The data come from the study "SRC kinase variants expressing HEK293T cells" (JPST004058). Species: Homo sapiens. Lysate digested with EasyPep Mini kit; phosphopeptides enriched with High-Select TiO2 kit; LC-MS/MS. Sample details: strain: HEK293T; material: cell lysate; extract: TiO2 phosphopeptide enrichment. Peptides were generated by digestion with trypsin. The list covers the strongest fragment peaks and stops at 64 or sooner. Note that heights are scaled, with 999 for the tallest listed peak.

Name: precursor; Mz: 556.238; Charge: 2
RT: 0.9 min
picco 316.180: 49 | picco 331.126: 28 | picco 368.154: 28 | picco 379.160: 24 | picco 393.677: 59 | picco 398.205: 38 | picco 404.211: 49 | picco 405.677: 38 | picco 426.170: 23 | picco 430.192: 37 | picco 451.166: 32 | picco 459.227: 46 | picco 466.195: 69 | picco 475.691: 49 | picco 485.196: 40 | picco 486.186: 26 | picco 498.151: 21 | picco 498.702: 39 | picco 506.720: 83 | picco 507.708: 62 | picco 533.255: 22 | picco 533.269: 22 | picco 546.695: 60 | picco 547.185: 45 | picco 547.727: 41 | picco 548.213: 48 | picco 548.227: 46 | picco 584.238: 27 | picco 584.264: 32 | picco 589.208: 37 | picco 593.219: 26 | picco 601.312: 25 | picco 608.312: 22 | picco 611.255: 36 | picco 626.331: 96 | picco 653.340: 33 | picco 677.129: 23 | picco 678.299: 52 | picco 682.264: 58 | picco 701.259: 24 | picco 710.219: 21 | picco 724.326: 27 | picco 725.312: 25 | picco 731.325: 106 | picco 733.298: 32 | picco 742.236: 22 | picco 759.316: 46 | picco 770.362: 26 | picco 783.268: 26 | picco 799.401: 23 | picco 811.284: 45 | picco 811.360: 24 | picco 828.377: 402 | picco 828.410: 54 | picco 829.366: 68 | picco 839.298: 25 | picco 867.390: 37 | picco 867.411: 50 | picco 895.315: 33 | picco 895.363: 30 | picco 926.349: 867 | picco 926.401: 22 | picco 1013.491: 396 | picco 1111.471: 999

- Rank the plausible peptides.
  GKPES[Phospho]EGEAK
Match confidence: 0.99

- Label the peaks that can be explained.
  [(1111.47, "precursor"), (926.35, "y8"), (828.38, "y8-H3PO4"), (731.33, "y7-H3PO4"), (404.21, "y4"), (548.23, "precursor-NH3++ isotope"), (811.28, "y7-H2O"), (547.73, "precursor-NH3++"), (867.39, "b9-H3PO4"), (533.26, "y5")]

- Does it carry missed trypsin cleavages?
  Missed sites: 0.

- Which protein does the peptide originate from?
  Transcription elongation factor A protein-like 4 (TCEAL4, Q96EI5), residues 63 to 72.